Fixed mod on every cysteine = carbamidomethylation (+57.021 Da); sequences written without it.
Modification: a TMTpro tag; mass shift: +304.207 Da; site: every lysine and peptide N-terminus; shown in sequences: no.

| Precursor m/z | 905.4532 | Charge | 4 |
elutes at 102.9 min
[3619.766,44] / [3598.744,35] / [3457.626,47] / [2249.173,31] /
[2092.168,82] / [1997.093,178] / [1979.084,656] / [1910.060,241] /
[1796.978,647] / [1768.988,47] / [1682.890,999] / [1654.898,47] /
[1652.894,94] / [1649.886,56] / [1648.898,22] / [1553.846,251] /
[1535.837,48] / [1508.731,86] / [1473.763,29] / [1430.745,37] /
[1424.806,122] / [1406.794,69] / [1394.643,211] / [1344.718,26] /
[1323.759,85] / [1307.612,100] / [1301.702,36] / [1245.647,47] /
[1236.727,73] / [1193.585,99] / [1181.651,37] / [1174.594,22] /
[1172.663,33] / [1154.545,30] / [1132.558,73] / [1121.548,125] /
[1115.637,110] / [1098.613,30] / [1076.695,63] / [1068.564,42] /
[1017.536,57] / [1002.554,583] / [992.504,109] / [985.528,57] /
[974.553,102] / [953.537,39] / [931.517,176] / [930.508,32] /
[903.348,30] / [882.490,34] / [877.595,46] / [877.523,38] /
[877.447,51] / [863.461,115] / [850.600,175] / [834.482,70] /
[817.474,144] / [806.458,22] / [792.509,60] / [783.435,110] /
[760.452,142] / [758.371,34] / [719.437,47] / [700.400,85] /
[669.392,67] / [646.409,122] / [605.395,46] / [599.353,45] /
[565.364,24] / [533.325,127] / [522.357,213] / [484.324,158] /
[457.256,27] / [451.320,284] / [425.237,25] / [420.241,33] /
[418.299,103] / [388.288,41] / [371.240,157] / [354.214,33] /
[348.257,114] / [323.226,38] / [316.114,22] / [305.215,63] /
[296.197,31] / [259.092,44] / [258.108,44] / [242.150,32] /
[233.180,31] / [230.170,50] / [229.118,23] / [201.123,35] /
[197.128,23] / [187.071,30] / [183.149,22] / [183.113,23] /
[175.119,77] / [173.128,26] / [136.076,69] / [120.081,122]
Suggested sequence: LDLNGNALGEEGCEQLQEVLDSFNM[Oxidation]AK
Conf.: 0.99
Mass error: -0.0 ppm; Intensity explained: 32%; Bond coverage: 21 of 26; Protein match: Ran GTPase-activating protein 1 (Rangap1, A0A0G2K5R3); Location: 374-400; Measured neutral mass: 3617.784 Da
Assigned peaks: {"120.081": "Imm-F", "242.150": "int. ALG", "305.215": "tag ion", "316.114": "int. GEE", "418.299": "b1+", "451.320": "y1+", "522.357": "y2+", "533.325": "b2+", "605.395": "y3-CH4SO+", "646.409": "b3+", "669.392": "y3+", "719.437": "y4-CH4SO+", "760.452": "b4+", "783.435": "y4+", "817.474": "b5+", "930.508": "y5+", "931.517": "b6+", "953.537": "y6-CH4SO+", "974.553": "a7+", "985.528": "b7-NH3+", "1002.554": "b7+", "1017.536": "y6+", "1068.564": "y7-CH4SO+", "1098.613": "b8-NH3+", "1115.637": "b8+", "1132.558": "y7+", "1172.663": "b9+", "1181.651": "y8-CH4SO+", "1245.647": "y8+", "1301.702": "b10+", "1344.718": "y9+", "1430.745": "b11+", "1473.763": "y10+"}
Probable second peptide in the scan: LKPECSTEELLSILSDAEEYTDLPVR/4 at m/z 904.73, with y1+ 175.119, y3+ 371.240, y4+ 484.324, y5+ 599.353, y6+ 700.400, b2+ 850.600, y7+ 863.461, y8+ 992.504, b4+ 1076.695, y9+ 1121.548, b5+ 1236.727, y11+ 1307.612, b6+ 1323.759, y12+ 1394.643, b7+ 1424.806, b8+ 1553.846, b9+ 1682.890

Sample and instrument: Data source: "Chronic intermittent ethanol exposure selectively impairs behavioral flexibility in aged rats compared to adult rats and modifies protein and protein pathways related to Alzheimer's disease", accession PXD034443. Taxon: Rattus norvegicus. Sample conditions: material: hippocampus; time: aged (70 weeks old at start); tmt mix: ethanol gavage and water gavage rats; fraction: 23. Cleaved with trypsin. The spectra were recorded on Q Exactive HF.